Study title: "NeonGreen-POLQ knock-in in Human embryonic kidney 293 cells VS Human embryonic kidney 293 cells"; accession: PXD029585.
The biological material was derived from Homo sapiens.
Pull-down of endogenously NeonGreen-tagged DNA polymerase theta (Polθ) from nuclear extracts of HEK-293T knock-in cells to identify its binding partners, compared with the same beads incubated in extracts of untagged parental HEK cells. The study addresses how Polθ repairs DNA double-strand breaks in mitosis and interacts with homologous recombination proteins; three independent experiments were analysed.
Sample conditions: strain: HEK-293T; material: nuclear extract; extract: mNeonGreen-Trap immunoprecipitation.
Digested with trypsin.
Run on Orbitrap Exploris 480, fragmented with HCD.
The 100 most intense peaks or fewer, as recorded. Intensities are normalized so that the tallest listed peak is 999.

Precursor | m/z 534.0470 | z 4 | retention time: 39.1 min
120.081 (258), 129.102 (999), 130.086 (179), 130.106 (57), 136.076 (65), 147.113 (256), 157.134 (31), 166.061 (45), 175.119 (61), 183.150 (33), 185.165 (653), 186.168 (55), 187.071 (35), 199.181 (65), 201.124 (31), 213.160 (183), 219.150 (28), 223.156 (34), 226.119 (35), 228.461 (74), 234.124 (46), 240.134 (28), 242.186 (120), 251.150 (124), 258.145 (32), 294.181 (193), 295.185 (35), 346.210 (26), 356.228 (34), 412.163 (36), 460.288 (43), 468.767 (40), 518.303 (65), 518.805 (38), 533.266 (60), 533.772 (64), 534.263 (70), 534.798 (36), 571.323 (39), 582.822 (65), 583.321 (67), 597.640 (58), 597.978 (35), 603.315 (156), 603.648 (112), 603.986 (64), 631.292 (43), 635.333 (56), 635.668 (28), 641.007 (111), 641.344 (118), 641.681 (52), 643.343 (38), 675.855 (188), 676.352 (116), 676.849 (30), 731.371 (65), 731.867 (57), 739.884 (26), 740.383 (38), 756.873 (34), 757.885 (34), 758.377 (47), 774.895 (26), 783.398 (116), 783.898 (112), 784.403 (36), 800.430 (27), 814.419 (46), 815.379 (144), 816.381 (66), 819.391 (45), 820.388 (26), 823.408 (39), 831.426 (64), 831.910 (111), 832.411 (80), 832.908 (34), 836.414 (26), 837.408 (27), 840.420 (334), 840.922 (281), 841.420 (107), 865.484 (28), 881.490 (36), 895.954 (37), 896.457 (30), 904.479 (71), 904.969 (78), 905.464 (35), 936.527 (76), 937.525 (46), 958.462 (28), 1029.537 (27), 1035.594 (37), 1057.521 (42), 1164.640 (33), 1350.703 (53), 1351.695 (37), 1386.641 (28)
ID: VILKNSQGEEVAQRSTVFK (99%)
Mods: none
Error: -0.0 ppm
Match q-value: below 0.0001
Source protein: Lamin-B1 (LMNB1, P20700)
Residues: 529-547
Explained peaks: imm F (120.081), y1-18 (129.102), y1-17 (130.086), y1-18 M+1 (130.106), y1 (147.113), a2 (185.165), a2 M+1 (186.168), internal-GE (187.071), internal-TV (201.124), b2 (213.160), internal-LK (242.186), y2 (294.181), y2 M+1 (295.185), internal-LKN (356.228), y8^2 (468.767), y9^2 (518.303), y9^2 M+1 (518.805), y10^2 (582.822), y10^2 M+1 (583.321), y16^3 (603.315), y16^3 M+1 (603.648), y16^3 M+2 (603.986), y17^3 (641.007), y17^3 M+1 (641.344), y17^3 M+2 (641.681), y12^2 (675.855), y12^2 M+1 (676.352), y12^2 M+2 (676.849), y13-17^2 (731.371), y13-17^2 M+1 (731.867), y13^2 (739.884), y13^2 M+1 (740.383), y14^2 (783.398), y14^2 M+1 (783.898), y14^2 M+2 (784.403), y15-17^2 (831.910), y15-17^2 M+1 (832.411), y15-17^2 M+2 (832.908), y15^2 (840.420), y15^2 M+1 (840.922), y15^2 M+2 (841.420), y7 (865.484), y16-17^2 (895.954), y16-17^2 M+1 (896.457), y8 (936.527), y8 M+1 (937.525), y9 (1035.594), y10 (1164.640), y12 (1350.703), y12 M+1 (1351.695)